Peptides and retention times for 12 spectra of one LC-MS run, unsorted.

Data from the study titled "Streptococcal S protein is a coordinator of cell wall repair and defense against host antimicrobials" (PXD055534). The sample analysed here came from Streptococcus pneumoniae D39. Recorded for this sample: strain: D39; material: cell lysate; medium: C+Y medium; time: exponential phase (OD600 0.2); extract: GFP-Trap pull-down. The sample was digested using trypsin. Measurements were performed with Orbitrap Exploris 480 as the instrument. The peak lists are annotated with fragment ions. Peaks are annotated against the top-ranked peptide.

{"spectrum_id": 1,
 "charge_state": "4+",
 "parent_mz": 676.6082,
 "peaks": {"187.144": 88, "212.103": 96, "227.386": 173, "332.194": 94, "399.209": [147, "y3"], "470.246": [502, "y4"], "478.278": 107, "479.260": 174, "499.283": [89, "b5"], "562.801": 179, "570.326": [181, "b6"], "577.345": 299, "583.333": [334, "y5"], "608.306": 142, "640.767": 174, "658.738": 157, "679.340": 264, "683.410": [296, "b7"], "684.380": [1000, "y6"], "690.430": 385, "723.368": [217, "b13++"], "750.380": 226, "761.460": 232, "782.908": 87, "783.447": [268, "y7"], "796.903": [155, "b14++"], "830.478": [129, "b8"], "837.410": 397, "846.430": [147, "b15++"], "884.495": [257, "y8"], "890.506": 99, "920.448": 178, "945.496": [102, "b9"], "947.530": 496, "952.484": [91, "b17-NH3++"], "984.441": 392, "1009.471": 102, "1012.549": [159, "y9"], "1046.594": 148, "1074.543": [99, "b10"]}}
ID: KGAELALFDEKDQFVQTVTIASHR
Conf.: 0.99
Probably mixed in: HNIIVLAEGVM[+15.9949]SAAEFGQK, 3+, precursor 677.35. Ions: y3 332.194, b4 478.278, y4 479.260, b5 577.345, y5 608.306, y6 679.340, b6 690.430, y7 750.380, y8 837.410, b8 890.506, b9 947.530, y9 984.441, b10 1046.594
tR = 105.1 min

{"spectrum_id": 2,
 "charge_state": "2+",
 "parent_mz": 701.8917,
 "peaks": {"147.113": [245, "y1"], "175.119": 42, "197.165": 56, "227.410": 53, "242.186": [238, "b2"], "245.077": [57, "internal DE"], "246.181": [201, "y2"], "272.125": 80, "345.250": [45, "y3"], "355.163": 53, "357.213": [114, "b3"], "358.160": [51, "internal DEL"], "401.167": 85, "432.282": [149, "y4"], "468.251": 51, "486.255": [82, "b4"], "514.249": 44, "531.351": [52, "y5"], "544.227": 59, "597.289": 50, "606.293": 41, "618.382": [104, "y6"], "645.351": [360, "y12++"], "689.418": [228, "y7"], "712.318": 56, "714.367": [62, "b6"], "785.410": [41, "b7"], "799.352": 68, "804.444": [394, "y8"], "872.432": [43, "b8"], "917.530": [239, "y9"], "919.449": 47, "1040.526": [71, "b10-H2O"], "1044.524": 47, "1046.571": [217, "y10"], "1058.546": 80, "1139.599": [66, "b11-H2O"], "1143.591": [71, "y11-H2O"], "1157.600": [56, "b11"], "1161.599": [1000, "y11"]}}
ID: LKDELDASVSVVK
Conf.: 0.99
tR = 71.5 min

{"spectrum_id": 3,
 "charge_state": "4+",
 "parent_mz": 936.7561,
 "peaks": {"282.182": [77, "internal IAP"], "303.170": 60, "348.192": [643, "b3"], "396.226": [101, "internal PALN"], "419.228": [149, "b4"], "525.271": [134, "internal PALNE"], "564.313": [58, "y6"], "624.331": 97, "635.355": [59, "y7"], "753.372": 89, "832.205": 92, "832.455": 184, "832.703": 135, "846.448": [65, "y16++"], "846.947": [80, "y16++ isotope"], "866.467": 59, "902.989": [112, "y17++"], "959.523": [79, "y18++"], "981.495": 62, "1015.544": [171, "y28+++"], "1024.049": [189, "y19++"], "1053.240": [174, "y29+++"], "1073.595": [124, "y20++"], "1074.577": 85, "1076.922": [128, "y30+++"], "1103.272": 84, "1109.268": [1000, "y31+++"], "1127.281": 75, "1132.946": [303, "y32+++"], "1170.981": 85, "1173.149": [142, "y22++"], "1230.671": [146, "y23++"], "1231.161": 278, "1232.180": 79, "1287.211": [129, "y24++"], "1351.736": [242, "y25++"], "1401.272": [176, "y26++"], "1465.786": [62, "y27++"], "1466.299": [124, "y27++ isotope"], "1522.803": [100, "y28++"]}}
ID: SFIAPALNEVEIDKAVEILNNAERPVIYAGFGGVK
Conf.: 0.99
tR = 125.1 min

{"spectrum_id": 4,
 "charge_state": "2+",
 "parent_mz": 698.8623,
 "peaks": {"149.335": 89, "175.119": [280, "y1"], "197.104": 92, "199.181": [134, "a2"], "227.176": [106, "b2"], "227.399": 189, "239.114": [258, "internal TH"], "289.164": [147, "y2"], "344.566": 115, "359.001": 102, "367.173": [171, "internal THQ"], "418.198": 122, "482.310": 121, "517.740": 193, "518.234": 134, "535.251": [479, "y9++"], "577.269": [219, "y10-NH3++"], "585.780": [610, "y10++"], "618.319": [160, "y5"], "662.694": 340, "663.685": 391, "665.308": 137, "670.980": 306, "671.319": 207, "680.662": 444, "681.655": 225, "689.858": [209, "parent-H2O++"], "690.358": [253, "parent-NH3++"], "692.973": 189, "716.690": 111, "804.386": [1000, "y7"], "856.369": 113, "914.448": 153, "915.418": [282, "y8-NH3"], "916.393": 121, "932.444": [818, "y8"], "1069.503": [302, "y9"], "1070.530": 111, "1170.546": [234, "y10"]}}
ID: LLTHQGESIENR
Conf.: 0.99
tR = 42.4 min

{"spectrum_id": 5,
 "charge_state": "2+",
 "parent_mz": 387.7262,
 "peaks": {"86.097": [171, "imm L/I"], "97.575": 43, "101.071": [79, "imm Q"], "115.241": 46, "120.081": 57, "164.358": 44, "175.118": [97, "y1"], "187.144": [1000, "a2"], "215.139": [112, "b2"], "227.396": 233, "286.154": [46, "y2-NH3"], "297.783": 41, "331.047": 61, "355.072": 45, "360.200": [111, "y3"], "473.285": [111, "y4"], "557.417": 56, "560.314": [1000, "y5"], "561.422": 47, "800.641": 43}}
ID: TLSLGQR
Conf.: 0.95
tR = 48.2 min

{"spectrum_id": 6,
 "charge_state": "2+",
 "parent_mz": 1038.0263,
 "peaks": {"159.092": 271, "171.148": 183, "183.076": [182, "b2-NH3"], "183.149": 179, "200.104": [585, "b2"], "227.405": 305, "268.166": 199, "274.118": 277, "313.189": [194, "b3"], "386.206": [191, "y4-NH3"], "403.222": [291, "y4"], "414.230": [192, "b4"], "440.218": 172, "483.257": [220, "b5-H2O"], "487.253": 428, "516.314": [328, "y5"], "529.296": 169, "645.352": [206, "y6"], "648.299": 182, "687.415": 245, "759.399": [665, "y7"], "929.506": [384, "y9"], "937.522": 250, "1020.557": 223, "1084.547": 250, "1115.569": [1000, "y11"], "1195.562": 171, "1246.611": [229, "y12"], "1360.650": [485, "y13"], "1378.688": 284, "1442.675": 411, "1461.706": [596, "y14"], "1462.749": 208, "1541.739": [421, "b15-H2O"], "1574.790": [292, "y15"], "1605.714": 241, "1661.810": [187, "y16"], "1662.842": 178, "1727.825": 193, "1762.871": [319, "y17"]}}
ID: AQLTSLTNMGEAVNELQAGK
Conf.: 0.99
tR = 108.7 min

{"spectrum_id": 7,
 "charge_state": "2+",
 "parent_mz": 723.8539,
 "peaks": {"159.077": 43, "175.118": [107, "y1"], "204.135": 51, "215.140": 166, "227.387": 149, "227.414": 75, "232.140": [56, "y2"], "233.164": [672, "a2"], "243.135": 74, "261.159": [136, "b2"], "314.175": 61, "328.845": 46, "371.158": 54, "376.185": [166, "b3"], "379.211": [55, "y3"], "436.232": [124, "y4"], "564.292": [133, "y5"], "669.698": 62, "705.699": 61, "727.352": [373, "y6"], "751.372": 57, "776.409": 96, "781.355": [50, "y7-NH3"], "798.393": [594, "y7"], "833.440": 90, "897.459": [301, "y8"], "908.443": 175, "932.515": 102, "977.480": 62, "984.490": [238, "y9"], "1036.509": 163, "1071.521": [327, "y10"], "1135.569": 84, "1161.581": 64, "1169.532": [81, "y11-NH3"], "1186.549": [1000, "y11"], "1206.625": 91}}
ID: FIDSSVAYQGFGR
Conf.: 0.99
tR = 89.3 min

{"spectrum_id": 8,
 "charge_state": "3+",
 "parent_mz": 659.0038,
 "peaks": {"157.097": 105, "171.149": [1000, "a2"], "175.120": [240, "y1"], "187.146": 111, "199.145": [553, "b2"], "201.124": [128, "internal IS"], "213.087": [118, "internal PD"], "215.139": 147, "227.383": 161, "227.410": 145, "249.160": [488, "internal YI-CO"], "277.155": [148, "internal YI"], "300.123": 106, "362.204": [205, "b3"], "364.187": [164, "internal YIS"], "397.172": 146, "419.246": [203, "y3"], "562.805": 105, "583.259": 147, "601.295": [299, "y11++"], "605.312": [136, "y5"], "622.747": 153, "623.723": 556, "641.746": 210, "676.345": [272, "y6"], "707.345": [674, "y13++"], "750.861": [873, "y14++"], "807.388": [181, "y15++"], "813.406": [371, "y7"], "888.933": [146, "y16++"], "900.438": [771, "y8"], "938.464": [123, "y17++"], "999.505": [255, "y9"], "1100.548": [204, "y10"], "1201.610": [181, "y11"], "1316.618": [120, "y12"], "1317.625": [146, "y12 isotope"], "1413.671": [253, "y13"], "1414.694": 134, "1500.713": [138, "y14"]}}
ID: VVYISPDTTVSHAADLMR
Conf.: 0.99
tR = 98.8 min

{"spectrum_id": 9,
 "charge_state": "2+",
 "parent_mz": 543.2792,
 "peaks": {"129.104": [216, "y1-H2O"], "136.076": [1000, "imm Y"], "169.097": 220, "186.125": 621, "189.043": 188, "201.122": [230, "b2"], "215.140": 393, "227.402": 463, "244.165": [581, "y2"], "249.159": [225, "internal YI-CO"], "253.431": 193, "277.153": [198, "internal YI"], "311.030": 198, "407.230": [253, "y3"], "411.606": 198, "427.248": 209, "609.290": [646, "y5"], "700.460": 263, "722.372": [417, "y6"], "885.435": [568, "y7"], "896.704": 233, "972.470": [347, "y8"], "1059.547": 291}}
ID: LSYISDYPK
Conf.: 0.98
tR = 72.2 min

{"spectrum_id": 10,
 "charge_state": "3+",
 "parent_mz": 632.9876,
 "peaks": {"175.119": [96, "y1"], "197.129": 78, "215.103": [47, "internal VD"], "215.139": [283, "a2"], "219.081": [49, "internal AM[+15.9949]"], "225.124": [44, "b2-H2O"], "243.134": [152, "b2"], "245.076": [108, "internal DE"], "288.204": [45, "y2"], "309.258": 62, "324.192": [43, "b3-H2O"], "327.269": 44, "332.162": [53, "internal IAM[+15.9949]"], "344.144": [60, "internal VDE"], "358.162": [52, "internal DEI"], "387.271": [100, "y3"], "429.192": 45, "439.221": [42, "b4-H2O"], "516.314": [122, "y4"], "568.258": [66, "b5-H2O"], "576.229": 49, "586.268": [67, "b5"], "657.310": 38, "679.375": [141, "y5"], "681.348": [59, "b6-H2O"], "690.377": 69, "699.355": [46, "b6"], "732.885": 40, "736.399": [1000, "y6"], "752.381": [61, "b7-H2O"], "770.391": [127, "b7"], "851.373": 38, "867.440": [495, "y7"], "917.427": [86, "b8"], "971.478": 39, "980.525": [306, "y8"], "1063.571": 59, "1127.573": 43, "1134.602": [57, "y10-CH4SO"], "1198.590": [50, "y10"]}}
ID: ELVDEIAM[+15.9949]LMGYEVLR
Conf.: 0.99
tR = 126.5 min

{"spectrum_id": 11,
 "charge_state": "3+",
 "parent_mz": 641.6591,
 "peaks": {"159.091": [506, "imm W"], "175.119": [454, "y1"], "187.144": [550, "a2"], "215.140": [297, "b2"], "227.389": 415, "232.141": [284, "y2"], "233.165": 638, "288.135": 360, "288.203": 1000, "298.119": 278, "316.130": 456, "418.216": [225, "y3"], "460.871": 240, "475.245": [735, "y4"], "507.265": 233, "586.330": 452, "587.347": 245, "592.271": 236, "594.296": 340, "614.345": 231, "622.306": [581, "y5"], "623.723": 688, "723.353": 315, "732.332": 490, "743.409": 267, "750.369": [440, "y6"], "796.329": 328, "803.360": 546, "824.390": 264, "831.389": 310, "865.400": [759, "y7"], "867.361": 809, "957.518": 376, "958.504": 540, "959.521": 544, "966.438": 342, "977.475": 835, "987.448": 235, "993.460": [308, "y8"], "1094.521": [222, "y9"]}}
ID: LTTLEVTATQDQFGWGR
Conf.: 0.99
tR = 107.4 min

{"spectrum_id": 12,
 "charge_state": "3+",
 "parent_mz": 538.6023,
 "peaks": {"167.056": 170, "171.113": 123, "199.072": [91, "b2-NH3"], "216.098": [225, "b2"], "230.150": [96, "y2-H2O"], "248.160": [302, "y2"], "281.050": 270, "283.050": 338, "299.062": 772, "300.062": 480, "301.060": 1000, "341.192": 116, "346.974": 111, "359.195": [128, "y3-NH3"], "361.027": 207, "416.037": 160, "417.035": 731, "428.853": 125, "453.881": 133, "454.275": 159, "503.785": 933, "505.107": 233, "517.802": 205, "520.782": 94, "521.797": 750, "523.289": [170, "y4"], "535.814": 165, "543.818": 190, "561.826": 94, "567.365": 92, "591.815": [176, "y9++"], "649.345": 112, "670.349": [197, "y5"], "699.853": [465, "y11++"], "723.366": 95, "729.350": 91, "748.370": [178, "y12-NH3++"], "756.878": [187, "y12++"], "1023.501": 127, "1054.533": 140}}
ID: TNTDRVEQFFQTK
Conf.: 0.99
tR = 79.3 min